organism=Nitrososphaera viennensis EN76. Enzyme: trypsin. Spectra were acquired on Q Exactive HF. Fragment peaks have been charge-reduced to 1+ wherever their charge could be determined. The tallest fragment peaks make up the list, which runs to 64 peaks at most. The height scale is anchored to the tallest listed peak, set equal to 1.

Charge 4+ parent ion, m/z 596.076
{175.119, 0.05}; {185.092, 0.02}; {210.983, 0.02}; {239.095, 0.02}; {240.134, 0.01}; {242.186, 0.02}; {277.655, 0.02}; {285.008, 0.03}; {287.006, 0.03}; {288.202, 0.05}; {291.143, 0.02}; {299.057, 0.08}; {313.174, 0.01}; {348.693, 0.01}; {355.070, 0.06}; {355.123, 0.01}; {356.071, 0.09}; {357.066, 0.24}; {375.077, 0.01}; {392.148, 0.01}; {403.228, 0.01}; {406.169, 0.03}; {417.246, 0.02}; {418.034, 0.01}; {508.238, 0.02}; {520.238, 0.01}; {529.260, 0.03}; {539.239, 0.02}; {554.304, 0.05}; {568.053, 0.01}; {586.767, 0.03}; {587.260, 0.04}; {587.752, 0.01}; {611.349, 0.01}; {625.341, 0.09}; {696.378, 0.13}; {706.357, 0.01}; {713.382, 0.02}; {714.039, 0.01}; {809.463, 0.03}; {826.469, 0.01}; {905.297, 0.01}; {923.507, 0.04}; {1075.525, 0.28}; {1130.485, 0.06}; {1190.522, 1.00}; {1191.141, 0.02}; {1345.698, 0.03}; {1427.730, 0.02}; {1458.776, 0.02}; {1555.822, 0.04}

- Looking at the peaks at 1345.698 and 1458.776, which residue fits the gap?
  The step is 113.078; leucine or isoleucine (L/I) has residue mass 113.084 and matches it.

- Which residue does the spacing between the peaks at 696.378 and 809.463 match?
  Difference 113.085, in line with leucine or isoleucine (L/I) (residue mass 113.084).

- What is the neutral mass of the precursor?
  The neutral mass is 2380.275 Da, from (m/z − 1.00728) × 4.

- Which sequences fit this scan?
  {"LKEQDVIKDEFINIAAHELR": "almost certain"}

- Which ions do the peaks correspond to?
  y1+ 175.12
b2+ 242.19
y4++ 277.66
y2+ 288.20
y5++ 313.17
y6++ 348.69
internal DEF 392.15
y3+ 417.25
internal KDEF 520.24
y4+ 554.30
y5+ 625.34
y6+ 696.38
b6+ 713.38
y18+++ 714.04
y7+ 809.46
b7+ 826.47
y8+ 923.51
parent++ 1191.14
b11+ 1345.70
y12+ 1427.73
b12+ 1458.78
y13+ 1555.82

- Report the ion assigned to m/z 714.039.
  The annotation at m/z 714.039 is y18+++, which stands for the last 18 residues (EQDVIKDEFINIAAHELR), charge 3+.

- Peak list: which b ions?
  b2, b6, b7, b11 and b12.

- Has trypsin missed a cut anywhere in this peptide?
  2, after K2 and K8.

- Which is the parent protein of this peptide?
  histidine kinase (NVIE_001040, A0A060HFY7), residues 364 to 383.